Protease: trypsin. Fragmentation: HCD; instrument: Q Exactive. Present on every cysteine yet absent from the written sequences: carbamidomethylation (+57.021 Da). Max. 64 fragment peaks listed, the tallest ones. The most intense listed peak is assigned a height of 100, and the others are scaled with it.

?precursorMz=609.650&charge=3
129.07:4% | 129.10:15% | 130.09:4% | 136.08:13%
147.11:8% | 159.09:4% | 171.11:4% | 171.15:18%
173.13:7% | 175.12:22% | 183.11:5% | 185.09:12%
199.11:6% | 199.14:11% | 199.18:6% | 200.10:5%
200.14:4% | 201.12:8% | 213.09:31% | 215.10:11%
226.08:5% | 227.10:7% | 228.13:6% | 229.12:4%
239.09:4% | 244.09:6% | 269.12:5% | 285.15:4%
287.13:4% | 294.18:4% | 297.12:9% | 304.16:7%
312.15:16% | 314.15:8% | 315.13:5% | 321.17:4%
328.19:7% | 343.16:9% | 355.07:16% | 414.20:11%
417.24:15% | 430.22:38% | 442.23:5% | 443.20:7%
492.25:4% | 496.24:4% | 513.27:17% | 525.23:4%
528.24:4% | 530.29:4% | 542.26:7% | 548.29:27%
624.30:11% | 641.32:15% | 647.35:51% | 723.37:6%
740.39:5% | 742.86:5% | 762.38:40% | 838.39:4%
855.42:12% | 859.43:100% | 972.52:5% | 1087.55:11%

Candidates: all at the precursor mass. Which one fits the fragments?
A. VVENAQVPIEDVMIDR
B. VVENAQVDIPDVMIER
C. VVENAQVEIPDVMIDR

VVENAQVDIPDVMIER, candidate B.

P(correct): 99%
Fragment ions: a(2) = 171.15; y(1) = 175.12; internal PD-CO = 185.09; b(2) = 199.14; internal AQ = 200.10; internal QV-CO = 200.14; internal VE-CO = 201.12; internal PD = 213.09; internal VD = 215.10; internal EN-H2O = 226.08; internal QV = 228.13; internal VE = 229.12; internal EN = 244.09; y(2)-NH3 = 287.13; internal ENA-H2O = 297.12; y(2) = 304.16; internal PDV = 312.15; internal NAQ = 314.15; internal ENA = 315.13; b(3) = 328.19; internal VEN = 343.16; internal VENA = 414.20; y(3) = 417.24; y(7)^2+ = 430.22; b(4) = 442.23; internal PDVM = 443.20; b(5)-NH3 = 496.24; b(5) = 513.27; y(4) = 548.29; b(6)-NH3 = 624.30; b(6) = 641.32; y(5) = 647.35; b(7)-NH3 = 723.37; b(7) = 740.39; y(6) = 762.38; b(8)-NH3 = 838.39; b(8) = 855.42; y(7) = 859.43; y(8) = 972.52; y(9) = 1087.55